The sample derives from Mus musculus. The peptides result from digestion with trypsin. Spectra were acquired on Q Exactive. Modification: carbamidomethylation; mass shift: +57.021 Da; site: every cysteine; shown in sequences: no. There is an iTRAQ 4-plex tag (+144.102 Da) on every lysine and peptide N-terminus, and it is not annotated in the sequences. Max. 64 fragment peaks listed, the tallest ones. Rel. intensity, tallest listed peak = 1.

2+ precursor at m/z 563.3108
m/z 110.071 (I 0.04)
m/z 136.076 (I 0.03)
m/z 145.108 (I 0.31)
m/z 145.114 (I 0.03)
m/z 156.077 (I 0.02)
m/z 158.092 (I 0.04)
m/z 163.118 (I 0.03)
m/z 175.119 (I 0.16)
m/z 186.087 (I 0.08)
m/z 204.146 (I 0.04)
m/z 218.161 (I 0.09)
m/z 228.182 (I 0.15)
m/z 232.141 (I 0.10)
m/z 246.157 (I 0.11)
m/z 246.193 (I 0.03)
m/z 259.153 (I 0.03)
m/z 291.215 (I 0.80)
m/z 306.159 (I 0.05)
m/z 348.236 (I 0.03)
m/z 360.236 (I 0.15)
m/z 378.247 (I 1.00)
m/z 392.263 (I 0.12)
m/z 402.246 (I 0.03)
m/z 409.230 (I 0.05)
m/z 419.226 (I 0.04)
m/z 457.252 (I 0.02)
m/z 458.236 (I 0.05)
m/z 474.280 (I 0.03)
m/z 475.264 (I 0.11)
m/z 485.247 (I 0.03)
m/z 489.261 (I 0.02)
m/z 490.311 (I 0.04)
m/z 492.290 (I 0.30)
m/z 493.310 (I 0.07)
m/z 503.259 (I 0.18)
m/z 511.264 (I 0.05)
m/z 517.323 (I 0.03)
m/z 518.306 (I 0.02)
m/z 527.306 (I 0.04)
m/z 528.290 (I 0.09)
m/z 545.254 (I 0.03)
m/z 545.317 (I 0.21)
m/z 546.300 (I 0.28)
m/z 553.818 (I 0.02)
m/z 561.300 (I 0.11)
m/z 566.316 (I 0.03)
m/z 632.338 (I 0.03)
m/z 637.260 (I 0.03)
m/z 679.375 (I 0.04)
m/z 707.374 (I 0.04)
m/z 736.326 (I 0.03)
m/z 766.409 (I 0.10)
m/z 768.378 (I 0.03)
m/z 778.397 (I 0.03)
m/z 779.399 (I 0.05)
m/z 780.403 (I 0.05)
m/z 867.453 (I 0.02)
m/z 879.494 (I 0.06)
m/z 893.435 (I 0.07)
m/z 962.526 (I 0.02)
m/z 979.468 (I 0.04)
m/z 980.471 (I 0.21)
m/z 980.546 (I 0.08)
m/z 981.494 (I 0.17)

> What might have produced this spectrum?
SQFEAQK [90%]

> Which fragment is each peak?
- 291.215: y1
- 145.108: cleaved tag
- 766.409: y5
- 232.141: b1
- 490.311: y3
- 204.146: a1
- 402.246: y2-NH3
- 489.261: b3-H2O

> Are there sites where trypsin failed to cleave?
None present.